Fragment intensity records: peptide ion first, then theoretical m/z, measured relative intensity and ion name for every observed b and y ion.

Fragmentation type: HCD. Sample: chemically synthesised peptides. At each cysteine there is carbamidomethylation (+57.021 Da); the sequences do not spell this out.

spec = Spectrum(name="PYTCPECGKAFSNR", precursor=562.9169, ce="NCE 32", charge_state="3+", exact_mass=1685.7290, masses=[175.119, 261.123, 289.162, 361.701, 362.171, 376.194, 390.212, 470.227, 522.202, 523.262, 534.748, 583.275, 594.299, 663.290, 713.814, 722.394, 748.297, 779.416, 795.345, 939.447, 1068.489, 1165.542, 1325.573], heights=[7, 23, 2, 1, 7, 9, 2, 16, 8, 18, 5, 100, 43, 43, 53, 7, 3, 17, 38, 17, 8, 61, 2], annotation=["y1", "b2", "y2", "y6^2", "b3", "y3", "y7^2", "y8^2", "b4", "y4", "y9^2", "y10^2", "y5", "y11^2", "y12^2", "y6", "b6", "y7", "y13^2", "y8", "y9", "y10", "y11"])

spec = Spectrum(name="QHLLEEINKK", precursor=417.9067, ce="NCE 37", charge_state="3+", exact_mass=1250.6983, masses=[147.113, 251.671, 266.125, 275.208, 379.209, 389.251, 492.293, 502.335, 621.336, 631.377, 760.420, 873.504], heights=[35, 9, 59, 59, 76, 100, 9, 44, 6, 24, 18, 6], annotation=["y1", "y4^2", "b2", "y2", "b3", "y3", "b4", "y4", "b5", "y5", "y6", "y7"])

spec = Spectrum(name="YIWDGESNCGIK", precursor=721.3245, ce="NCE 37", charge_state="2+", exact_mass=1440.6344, masses=[147.113, 260.197, 277.155, 317.218, 463.234, 477.249, 578.261, 591.292, 678.324, 807.367, 864.388, 979.415, 1165.494, 1278.578], heights=[21, 6, 30, 26, 2, 56, 2, 28, 70, 17, 100, 80, 64, 2], annotation=["y1", "y2", "b2", "y3", "b3", "y4", "b4", "y5", "y6", "y7", "y8", "y9", "y10", "y11"])

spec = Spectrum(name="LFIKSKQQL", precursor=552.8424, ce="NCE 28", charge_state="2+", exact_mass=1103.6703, masses=[132.102, 260.160, 261.160, 366.224, 374.244, 388.219, 422.766, 423.266, 487.295, 496.300, 502.339, 516.314, 589.371, 603.346, 717.466, 731.441, 844.525, 845.524, 973.583, 991.594], heights=[2, 11, 100, 9, 10, 5, 40, 26, 17, 68, 3, 7, 4, 45, 6, 63, 57, 41, 2, 8], annotation=["y1", "y2", "b2", "y6^2", "b3", "y3", "y7^2", "b7^2", "b8^2", "y8^2", "b4", "y4", "b5", "y5", "b6", "y6", "y7", "b7", "b8", "y8"])

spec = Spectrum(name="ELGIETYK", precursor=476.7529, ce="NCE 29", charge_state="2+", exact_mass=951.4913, masses=[147.113, 243.134, 300.155, 310.176, 327.179, 355.690, 411.224, 412.232, 540.266, 653.350, 710.372, 823.456], heights=[16, 10, 5, 24, 4, 3, 33, 7, 100, 10, 100, 3], annotation=["y1", "b2", "b3", "y2", "y5^2", "y6^2", "y3", "y7^2", "y4", "y5", "y6", "y7"])